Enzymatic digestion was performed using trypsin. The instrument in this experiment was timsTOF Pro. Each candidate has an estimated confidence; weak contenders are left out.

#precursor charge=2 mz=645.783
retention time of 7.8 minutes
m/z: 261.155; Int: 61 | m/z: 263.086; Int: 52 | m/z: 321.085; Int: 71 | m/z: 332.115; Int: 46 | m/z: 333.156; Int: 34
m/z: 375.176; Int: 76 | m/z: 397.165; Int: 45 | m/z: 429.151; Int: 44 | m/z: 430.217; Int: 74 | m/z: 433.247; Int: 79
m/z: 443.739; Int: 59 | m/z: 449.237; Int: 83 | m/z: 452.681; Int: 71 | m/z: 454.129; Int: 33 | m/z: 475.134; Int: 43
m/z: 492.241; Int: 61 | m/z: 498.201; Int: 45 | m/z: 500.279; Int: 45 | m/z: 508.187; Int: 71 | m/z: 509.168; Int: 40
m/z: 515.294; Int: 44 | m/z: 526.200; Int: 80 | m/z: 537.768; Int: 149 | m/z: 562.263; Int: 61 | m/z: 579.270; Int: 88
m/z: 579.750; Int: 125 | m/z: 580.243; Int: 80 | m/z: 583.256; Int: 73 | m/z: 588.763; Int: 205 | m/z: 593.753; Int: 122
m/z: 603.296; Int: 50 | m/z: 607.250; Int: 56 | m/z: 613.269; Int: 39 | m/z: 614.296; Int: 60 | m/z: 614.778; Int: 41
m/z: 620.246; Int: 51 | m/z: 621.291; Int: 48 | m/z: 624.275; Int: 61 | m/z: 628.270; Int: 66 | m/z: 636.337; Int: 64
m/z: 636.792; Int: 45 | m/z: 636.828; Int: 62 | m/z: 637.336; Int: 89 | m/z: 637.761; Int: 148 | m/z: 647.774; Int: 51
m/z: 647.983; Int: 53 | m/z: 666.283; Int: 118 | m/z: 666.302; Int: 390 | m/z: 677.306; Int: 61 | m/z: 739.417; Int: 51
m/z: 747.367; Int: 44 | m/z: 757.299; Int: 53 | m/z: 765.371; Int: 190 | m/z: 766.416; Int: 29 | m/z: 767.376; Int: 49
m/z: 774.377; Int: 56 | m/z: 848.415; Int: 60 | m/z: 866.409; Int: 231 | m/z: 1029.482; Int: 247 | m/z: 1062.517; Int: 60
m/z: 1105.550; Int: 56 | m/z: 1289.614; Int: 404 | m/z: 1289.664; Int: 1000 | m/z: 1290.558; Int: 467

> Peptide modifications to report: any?
Yes, record oxidation on M2.

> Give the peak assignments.
492.241 (y_4), 579.270 (y_5), 666.302 (y_6), 765.371 (y_7), 866.409 (y_8), 1029.482 (y_9), 588.763 (y_10²⁺), 526.200 (b_4), 747.367 (y_7-H2O), 848.415 (y_8-H2O), 579.750 (y_10-H2O²⁺), 580.243 (y_10-NH3²⁺), 508.187 (b_4-H2O), 509.168 (b_4-NH3), 607.250 (b_5-H2O), 498.201 (a_4), 1290.558 (parent)

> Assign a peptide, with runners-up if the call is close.
* NM[Oxidation]YTVSSTESR [99%]

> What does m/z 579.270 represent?
Peak at m/z 579.270, assigned y_5: the last 5 residues (STESR), charge 1+.

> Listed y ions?
y4, y5, y6, y7, y8, y9 and y10.

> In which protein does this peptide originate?
Protein ERP4 (ERP4, Q12450), residues 162 to 172.